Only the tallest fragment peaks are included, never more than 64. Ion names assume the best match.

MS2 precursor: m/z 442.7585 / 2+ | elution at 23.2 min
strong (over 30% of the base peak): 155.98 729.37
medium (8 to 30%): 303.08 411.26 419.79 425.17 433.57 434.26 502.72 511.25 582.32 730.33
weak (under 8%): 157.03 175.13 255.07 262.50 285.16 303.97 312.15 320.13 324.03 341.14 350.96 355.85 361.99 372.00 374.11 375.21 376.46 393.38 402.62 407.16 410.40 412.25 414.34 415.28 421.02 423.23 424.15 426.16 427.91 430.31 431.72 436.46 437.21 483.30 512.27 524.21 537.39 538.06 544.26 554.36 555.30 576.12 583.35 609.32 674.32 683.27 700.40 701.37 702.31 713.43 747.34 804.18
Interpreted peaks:
m/z 155.98: y1+
m/z 285.16: y2-H2O+
m/z 303.08: y2+
m/z 341.14: b3+
m/z 374.11: y3+
m/z 375.21: y3+ iso1
m/z 412.25: b4+
m/z 433.57: p-H2O++
m/z 511.25: b5+
m/z 512.27: b5+ iso1
m/z 544.26: y5+
m/z 582.32: b6+
m/z 583.35: b6+ iso1
m/z 701.37: a7+
m/z 729.37: b7+
m/z 730.33: b7+ iso1
Peptide: ALRAVAFH
Assignment confidence: 99%
Monoisotopic mass: 883.5028 Da
Precursor error: -0.4 ppm
Intensity explained: 64%
Bond coverage: 5 of 7
Termini: one end was not made by the enzyme
Order taken from the database: A1-R3

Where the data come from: Peptides were fragmented with CID and the spectra were recorded on Orbitrap Fusion ETD. Fragment tolerance: 0.5 m/z. Source: synthetic peptides.